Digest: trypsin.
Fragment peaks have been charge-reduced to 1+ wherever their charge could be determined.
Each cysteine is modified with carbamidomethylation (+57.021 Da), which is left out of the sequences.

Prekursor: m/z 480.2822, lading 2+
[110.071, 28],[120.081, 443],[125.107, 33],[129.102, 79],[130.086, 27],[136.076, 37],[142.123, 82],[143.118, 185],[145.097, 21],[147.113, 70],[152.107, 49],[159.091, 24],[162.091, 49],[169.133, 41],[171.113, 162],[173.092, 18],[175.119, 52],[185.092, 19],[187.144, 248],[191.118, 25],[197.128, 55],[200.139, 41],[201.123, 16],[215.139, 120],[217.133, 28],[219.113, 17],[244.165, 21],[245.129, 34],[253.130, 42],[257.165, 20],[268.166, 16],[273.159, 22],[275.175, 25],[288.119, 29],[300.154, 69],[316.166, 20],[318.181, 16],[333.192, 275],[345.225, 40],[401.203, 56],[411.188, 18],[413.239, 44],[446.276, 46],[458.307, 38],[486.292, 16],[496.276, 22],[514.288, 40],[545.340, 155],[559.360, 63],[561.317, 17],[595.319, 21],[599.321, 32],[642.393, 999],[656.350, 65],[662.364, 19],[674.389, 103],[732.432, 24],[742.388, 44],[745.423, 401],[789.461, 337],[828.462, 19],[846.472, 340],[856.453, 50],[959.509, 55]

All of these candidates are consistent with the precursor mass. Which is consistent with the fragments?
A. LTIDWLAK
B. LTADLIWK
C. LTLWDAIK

LTADLIWK, candidate B. b and y ions that find a matching peak: 4 for A, 10 for B and 4 for C.

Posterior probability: 0.99
Interpreted peaks: 129.102 -> y1-H2O, 130.086 -> y1-NH3, 147.113 -> y1, 159.091 -> imm W, 187.144 -> a2, 197.128 -> b2-H2O, 215.139 -> b2, 268.166 -> b3-H2O, 288.119 -> internal-TAD, 300.154 -> internal-ADL, 316.166 -> y2-NH3, 333.192 -> y2, 401.203 -> b4, 413.239 -> internal-ADLI, 446.276 -> y3, 486.292 -> a5, 496.276 -> b5-H2O, 514.288 -> b5, 559.360 -> y4, 674.389 -> y5, 745.423 -> y6, 828.462 -> y7-H2O, 846.472 -> y7